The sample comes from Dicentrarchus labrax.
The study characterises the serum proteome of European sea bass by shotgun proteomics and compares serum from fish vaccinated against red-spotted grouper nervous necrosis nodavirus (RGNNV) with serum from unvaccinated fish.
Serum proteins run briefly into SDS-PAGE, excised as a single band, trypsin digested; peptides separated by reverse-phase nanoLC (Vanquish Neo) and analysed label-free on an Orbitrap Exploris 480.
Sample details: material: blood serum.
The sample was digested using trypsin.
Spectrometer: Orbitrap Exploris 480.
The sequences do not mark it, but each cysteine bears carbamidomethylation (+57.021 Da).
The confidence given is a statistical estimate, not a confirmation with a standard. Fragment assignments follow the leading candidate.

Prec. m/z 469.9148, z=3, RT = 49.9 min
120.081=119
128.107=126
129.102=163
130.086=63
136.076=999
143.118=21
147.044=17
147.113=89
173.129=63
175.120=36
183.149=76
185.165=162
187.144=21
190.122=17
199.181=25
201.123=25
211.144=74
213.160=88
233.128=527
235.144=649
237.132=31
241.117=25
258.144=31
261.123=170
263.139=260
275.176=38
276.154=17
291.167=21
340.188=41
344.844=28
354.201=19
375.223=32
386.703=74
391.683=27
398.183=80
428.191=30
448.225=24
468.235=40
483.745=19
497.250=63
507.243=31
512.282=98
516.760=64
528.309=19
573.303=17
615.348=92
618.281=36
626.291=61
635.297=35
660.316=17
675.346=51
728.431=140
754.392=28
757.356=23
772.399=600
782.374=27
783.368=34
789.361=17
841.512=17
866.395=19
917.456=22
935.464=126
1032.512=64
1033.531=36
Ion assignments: 147.113 -> y1 +K | 276.154 -> y2 +E | 375.223 -> y3 +V | 512.282 -> y4 +H | 675.346 -> y5 +Y | 772.399 -> y6 +P | 386.703 -> y6(2+) | 935.464 -> y7 +Y | 468.235 -> y7(2+) | 1032.512 -> y8 +P | 516.760 -> y8(2+) | 344.844 -> y8(3+) | 573.303 -> y9(2+) +L | 263.139 -> b2 +YV | 129.102 -> y1-18 | 130.086 -> y1-17 | 258.144 -> y2-18 | 754.392 -> y6-18 | 917.456 -> y7-18 | 235.144 -> a2 | 183.149 -> int. LP-28 | 185.165 -> int. VL-28 | 211.144 -> int. LP | 213.160 -> int. VL | 233.128 -> int. PY-28 | 237.132 -> int. HV | 261.123 -> int. PY | 398.183 -> int. PYH | 497.250 -> int. PYHV | 626.291 -> int. PYHVE | 136.076 -> immonium Y
Plausible peptides:
#1 YVLPYPYHVEK (very high)
Modified residues: none
Mass error: -0.6 ppm
Bonds covered: 9 of 10
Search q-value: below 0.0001
Precursor neutral mass: 1406.723 Da